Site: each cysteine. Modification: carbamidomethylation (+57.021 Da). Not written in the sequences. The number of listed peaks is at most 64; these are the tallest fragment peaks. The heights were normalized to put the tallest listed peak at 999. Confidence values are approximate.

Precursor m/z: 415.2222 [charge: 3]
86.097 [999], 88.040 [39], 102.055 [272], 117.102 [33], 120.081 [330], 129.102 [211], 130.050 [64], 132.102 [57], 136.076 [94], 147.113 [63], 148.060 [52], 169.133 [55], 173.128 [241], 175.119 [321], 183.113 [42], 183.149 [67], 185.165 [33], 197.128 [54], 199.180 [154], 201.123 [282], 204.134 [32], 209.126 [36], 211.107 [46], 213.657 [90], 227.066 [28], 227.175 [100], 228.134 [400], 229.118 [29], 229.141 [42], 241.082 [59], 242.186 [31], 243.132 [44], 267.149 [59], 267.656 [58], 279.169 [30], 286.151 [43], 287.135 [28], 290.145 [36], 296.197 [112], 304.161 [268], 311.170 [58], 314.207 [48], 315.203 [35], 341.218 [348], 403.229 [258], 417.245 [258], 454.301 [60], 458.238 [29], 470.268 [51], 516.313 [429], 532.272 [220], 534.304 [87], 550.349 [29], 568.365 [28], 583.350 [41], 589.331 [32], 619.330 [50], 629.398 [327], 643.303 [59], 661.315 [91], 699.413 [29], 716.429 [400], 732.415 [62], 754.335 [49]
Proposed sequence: VQLIEEDLER
Confidence in the match: very high
PTMs: none | Elemental formula: C53H90N14O20 | Calculated mass: 1242.6456 Da | Mass error: -0.7 ppm | Share of listed intensity explained: 44% | Backbone bonds with an ion: 8 of 9 | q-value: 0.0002 | Protein's organism: Psylliodes chrysocephalus | Measured neutral mass: 1242.645 Da | Order taken from the database: V1-Q2
Peak assignments: y1 = 175.12, y2 = 304.16, y3 = 417.25, y3++ = 209.13, y4 = 532.27, y5 = 661.32, b2 = 228.13, b3 = 341.22, b4 = 454.30, b5 = 583.35, y2-H2O = 286.15, y2-NH3 = 287.14, y5-H2O = 643.30, b2-NH3 = 211.11, Imm-L/I = 86.10, Imm-D = 88.04, Imm-E = 102.06

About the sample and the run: The biological material was derived from Psylliodes chrysocephalus. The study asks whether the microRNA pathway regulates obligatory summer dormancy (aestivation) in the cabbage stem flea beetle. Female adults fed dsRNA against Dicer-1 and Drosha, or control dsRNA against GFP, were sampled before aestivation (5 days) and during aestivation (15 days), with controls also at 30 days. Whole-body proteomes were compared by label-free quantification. Proteins were proteolysed with trypsin. Instrument = Q Exactive; fragmentation = HCD.